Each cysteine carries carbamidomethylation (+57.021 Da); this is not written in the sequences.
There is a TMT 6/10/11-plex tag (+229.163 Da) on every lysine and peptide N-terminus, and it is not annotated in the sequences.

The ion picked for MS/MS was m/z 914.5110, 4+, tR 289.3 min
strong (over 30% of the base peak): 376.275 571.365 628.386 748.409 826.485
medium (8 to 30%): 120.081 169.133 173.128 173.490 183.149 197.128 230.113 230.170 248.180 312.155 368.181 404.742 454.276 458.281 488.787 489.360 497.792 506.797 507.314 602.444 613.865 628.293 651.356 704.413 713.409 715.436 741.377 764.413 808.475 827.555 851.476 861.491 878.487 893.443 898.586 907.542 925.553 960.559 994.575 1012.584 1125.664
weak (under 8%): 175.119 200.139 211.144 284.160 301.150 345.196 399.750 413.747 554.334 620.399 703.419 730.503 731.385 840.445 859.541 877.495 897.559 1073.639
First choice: DLLGPTVSLTQAAFTPIPVDTSQIVLPPHLER - 90%
PTMs: only the fixed ones | Theoretical neutral mass: 3654.0235 Da | Precursor error: -2.4 ppm | Explained intensity: 58% | Measured neutral mass: 3654.015 Da
Fragment assignments:
y1: 175.119
y5: 651.356
y6: 748.409
y7: 861.491
y8: 960.559
y9: 1073.639
b1: 345.196
b2: 458.281
b3: 571.365
b4: 628.386
b6: 826.485
b7: 925.553
b8: 1012.584
b9: 1125.664
y6-NH3: 731.385
b6-H2O: 808.475
b7-H2O: 907.542
b8-H2O: 994.575
a7: 897.559
int PV-CO: 169.133
int PI-CO: 183.149
int PV: 197.128
int PI: 211.144
int TQ: 230.113
int TQA: 301.150
int PVD: 312.155
int PVDTSQ: 628.293
imm F: 120.081
tag ion: 230.170

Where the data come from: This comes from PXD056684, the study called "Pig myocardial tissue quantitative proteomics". Sample organism: Sus scrofa domesticus. Recorded for this sample: strain: Large White; material: myocardial tissue. Proteins were subjected to digestion with trypsin. Fragment spectra were generated by HCD and measured on Orbitrap Fusion.